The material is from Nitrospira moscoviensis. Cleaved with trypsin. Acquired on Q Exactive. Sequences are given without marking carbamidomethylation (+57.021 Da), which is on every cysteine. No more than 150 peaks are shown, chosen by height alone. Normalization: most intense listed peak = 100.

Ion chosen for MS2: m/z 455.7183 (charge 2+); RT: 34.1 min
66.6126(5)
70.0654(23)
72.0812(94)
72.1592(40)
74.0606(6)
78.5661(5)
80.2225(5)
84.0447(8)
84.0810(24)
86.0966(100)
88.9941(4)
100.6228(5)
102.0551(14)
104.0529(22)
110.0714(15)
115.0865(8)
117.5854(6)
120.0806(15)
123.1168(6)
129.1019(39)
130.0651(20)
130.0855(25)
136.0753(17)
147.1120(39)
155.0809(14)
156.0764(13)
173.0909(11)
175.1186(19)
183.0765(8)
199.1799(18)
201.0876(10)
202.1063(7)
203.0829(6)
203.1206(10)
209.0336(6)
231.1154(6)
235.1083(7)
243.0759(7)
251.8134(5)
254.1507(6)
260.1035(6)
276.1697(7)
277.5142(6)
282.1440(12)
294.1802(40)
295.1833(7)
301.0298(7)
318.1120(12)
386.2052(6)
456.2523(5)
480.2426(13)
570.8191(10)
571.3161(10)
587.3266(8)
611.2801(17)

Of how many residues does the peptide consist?
It has 8 residues.

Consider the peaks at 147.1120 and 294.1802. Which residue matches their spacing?
The gap amounts to 147.0682; the matching residue is phenylalanine (F) at residue mass 147.0684.

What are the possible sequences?
1. EAVMADFK (prob. 99%)

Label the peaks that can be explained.
72.0812 → immonium V
84.0447 → immonium E-H2O
84.0810 → immonium K-NH3
102.0551 → a1+
104.0529 → immonium M
120.0806 → immonium F
129.1019 → y1-H2O+
130.0855 → y1-NH3+
147.1120 → y1+
173.0909 → a2+
183.0765 → b2-H2O+
201.0876 → b2+
276.1697 → y2-H2O+
282.1440 → b3-H2O+
294.1802 → y2+
295.1833 → y2+ 13C
318.1120 → internal-MAD
480.2426 → y4+
611.2801 → y5+

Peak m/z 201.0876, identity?
You are looking at b2+ at m/z 201.0876, which corresponds to the first 2 residues (EA), charge 1+.

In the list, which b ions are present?
b2.